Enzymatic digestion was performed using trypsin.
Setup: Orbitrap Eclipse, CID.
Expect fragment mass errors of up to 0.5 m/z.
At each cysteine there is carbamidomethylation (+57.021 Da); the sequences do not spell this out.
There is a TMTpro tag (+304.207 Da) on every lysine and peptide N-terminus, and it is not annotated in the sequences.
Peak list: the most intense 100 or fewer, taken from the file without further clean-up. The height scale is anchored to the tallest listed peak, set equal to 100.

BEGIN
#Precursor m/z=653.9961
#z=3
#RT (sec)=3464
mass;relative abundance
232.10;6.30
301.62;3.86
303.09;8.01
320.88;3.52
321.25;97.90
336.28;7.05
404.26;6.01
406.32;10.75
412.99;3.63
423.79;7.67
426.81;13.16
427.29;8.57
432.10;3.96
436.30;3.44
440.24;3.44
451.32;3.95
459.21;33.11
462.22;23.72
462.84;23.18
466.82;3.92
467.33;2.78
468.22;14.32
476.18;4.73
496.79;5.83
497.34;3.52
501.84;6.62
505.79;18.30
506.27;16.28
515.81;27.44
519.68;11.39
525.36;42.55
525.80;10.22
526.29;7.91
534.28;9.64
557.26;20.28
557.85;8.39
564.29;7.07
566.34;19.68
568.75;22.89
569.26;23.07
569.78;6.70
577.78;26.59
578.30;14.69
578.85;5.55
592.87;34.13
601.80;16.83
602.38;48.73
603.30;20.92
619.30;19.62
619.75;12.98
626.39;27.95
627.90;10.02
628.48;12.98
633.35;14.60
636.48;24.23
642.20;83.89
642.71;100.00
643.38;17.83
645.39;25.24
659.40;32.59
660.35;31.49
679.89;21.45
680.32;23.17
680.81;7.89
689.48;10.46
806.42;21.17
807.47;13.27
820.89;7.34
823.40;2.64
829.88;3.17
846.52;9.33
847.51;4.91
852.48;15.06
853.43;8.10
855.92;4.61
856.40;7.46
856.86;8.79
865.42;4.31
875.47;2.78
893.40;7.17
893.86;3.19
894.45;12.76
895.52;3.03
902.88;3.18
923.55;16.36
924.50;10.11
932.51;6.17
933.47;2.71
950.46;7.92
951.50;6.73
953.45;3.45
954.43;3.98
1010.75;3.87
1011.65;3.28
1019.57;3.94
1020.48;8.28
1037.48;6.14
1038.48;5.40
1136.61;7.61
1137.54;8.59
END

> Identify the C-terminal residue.
The residue is arginine (R).

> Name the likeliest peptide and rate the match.
TPEGYASGSFGPTTAGR 0.99

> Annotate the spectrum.
232.10 (y2), 303.09 (y3), 404.26 (y4), 406.32 (b1), 519.68 (y11 2+), 525.36 (b8-H2O 2+), 534.28 (b8 2+), 577.78 (b9 2+), 602.38 (y6), 603.30 (y6 isotope), 636.48 (y13 2+), 642.71 (b10-H2O 2+), 659.40 (y7), 680.32 (b11 2+), 689.48 (b4), 806.42 (y8), 807.47 (y8 isotope), 852.48 (b5), 853.43 (b5 isotope), 923.55 (b6), 924.50 (b6 isotope), 950.46 (y10), 1037.48 (y11), 1136.61 (b9-H2O)

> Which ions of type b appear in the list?
b1, b4, b5, b6, b8, b9 and b11.